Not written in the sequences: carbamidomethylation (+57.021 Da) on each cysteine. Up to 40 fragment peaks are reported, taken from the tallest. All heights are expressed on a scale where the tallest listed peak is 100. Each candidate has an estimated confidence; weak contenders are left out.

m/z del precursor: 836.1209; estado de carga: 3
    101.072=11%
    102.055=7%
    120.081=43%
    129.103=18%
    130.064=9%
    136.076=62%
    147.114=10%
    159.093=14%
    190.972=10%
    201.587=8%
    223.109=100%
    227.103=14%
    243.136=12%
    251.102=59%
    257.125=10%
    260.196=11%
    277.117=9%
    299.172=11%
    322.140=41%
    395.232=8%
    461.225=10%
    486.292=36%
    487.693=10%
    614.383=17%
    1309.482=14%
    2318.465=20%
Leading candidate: SYAAEQGILAASFEELLVKPEIK [0.90]
Monoisotopic mass: 2505.3367 Da
Backbone bonds with an ion: 6 of 22
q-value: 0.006
Protein: AMP-dependent synthetase/ligase domain-containing protein (HMPREF9195_01413, A0AA87NQJ2)
Neutral mass: 2505.341 Da
Residues the ladder does not order: S1-Y2, A4-V18, P20-E21
Marked peaks: 223.109 is a2; 136.076 is Y immonium; 251.102 is b2; 120.081 is F immonium; 322.140 is b3; 486.292 is y4; 129.103 is y1-H2O; 614.383 is y5; 227.103 is internal PE; 101.072 is Q immonium; 260.196 is y2; 299.172 is internal QGI; 147.114 is y1; 277.117 is internal FE; 102.055 is E immonium

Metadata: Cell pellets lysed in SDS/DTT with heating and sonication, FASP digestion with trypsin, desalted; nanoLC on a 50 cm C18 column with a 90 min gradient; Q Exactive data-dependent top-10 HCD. Digestion enzyme: trypsin. The spectra were recorded on Q Exactive.